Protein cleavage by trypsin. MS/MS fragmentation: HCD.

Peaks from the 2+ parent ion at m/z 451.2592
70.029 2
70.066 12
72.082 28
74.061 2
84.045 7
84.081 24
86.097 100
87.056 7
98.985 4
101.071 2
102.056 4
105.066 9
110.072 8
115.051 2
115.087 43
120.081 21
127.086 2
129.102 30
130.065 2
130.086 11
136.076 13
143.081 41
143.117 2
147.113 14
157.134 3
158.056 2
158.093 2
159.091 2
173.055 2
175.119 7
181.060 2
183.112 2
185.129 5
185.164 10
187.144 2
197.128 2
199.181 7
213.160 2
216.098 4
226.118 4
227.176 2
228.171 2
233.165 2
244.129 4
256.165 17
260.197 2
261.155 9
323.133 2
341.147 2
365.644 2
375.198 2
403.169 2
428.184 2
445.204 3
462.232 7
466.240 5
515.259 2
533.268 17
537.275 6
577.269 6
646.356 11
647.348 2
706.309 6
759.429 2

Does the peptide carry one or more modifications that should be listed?
Yes. Modification list: carbamylation on the N-terminus.

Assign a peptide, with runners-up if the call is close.
[Carbamyl]-VLIASNNK
Match probability: 99%
Competing matches: none

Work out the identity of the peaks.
[(147.11, "y1"), (261.16, "y2"), (375.20, "y3"), (462.23, "y4"), (533.27, "y5"), (646.36, "y6"), (759.43, "y7"), (143.08, "b1"), (256.17, "b2"), (129.10, "y1-H2O"), (130.09, "y1-NH3"), (244.13, "y2-NH3"), (445.20, "y4-NH3"), (515.26, "y5-H2O"), (115.09, "a1"), (228.17, "a2"), (157.13, "internal-IA-CO"), (185.13, "internal-IA"), (199.18, "internal-LI-CO"), (227.18, "internal-LI"), (72.08, "V immonium"), (84.08, "K-NH3 immonium"), (86.10, "L/I immonium"), (87.06, "N immonium")]

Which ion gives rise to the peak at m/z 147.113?
That peak, m/z 147.113, is y1: the last residue (K), charge 1+.

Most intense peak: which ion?
m/z: 86.097 | Ion: L/I immonium | Description: the immonium ion of leucine or isoleucine

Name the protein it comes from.
Leucine-rich repeat and calponin homology domain-containing protein 1 (LRCH1, Q9Y2L9), residues 169 to 176 (other genes whose proteins hold it: 1).